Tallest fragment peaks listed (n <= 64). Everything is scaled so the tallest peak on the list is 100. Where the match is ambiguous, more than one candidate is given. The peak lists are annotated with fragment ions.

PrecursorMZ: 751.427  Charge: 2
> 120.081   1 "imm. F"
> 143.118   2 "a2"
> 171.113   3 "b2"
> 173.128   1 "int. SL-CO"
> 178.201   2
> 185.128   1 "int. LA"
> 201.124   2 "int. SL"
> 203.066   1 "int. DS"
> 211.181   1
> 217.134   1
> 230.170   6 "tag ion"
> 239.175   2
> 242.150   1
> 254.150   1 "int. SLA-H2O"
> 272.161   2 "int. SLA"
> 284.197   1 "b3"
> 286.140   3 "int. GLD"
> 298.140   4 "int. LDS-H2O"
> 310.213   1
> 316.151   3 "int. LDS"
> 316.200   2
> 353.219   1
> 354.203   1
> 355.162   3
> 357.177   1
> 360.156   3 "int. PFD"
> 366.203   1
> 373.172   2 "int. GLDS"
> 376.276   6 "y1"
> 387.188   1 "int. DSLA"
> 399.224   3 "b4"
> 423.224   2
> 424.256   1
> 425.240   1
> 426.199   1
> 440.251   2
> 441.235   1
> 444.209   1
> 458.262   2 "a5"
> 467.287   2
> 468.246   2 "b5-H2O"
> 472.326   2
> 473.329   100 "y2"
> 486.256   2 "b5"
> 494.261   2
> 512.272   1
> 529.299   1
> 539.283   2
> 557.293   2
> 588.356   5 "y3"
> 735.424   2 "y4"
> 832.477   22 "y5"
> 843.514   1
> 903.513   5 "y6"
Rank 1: LGLDSLAPFDPK(tmt)
Assignment confidence: very high
PTMs: a TMT 6/10/11-plex tag on K12 | Explained intensity: 82% | Bond coverage: 10 of 11 | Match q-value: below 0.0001 | Observed mass: 1500.839 Da

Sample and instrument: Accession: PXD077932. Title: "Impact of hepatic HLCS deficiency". Sample: Mus musculus. Enzymatic digestion was performed using trypsin. Acquired on Orbitrap Fusion Lumos with HCD.